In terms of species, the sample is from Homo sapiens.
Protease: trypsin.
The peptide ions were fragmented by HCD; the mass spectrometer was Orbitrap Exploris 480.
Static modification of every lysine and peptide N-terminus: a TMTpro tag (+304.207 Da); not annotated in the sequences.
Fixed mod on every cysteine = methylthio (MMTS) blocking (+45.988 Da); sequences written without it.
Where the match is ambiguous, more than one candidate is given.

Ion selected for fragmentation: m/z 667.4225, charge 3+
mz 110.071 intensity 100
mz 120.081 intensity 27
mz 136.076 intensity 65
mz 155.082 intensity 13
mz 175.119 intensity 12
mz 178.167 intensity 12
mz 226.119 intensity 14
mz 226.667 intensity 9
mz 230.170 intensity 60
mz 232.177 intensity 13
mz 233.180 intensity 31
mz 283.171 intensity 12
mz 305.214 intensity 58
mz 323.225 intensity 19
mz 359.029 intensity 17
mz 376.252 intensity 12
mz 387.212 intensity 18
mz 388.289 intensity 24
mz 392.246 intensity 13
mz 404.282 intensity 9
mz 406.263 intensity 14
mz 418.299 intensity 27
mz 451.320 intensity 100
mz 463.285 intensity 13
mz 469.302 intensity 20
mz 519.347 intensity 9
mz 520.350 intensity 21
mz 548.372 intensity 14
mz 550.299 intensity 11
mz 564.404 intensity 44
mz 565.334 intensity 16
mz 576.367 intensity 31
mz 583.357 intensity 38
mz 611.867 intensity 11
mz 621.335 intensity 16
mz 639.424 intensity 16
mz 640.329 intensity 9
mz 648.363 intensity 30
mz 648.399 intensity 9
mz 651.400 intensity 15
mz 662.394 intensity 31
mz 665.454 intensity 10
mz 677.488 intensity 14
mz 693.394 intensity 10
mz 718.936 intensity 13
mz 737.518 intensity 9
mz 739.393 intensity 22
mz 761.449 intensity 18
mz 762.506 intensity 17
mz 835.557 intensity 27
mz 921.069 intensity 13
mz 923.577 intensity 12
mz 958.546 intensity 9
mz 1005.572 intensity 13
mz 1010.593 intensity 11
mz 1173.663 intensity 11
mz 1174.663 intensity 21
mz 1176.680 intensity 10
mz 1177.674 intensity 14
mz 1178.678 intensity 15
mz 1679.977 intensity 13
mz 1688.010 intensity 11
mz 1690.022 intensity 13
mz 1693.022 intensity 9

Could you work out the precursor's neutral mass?
Applying (m/z − 1.00728) × 3 yields 1999.246 Da.

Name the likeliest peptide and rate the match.
KAELDGTILK
Match confidence: 0.99

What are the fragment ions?
m/z 305.214: cleaved tag
m/z 451.320: y1
m/z 469.302: b3++
m/z 564.404: y2
m/z 583.357: b5++
m/z 611.867: b6++
m/z 662.394: b7++
m/z 677.488: y3
m/z 718.936: b8++
m/z 737.518: b1
m/z 835.557: y5

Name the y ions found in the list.
y1, y2, y3 and y5.

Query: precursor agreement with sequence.
Expected m/z 667.4239; deviation -2.1 ppm.

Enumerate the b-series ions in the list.
b1, b3, b5, b6, b7 and b8.